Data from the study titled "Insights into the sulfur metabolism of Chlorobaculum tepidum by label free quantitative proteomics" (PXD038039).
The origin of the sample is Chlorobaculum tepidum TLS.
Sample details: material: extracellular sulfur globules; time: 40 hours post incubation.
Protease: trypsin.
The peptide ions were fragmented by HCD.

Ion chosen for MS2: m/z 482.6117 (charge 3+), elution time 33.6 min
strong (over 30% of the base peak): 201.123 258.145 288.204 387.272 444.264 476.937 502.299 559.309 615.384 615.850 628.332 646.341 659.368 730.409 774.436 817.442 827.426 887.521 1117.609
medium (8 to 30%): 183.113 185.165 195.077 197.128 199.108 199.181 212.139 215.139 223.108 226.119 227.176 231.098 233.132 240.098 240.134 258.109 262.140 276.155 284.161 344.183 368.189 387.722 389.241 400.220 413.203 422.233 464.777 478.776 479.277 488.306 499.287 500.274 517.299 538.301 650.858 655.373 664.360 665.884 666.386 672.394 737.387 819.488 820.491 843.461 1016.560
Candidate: KSLTELKEQLEK
Confidence in the match: 99%
Modifications: none | Chemical formula: C63H112N16O22 | Theoretical neutral mass: 1444.8137 Da | Intensity explained: 55% | Cleavages seen: 10 of 11 | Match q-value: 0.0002 | From protein: DNA-directed RNA polymerase subunit alpha (rpoA, Q8KAJ8) | Protein's organism: Chlorobaculum tepidum | Neutral mass: 1444.813 Da | Order not fixed by the main ion series: E11-K12
Identified fragments: y2 (276.155) | y3 (389.241) | y4 (517.299) | y5 (646.341) | y6 (774.436) | y6^2+ (387.722) | y7 (887.521) | y7^2+ (444.264) | y8 (1016.560) | y9 (1117.609) | y10^2+ (615.850) | y11^2+ (659.368) | b5 (559.309) | b6 (672.394) | y2-18 (258.145) | y4-18 (499.287) | y4-17 (500.274) | y5-18 (628.332) | y11-17^2+ (650.858) | b2-17 (199.108) | b6-17 (655.373) | p-17^3+ (476.937) | int SL-18 (183.113) | int LT-18 (197.128) | int SL (201.123) | int LT (215.139) | int TE (231.098) | int EQ-18 (240.098) | int EQ (258.109) | int LTE (344.183)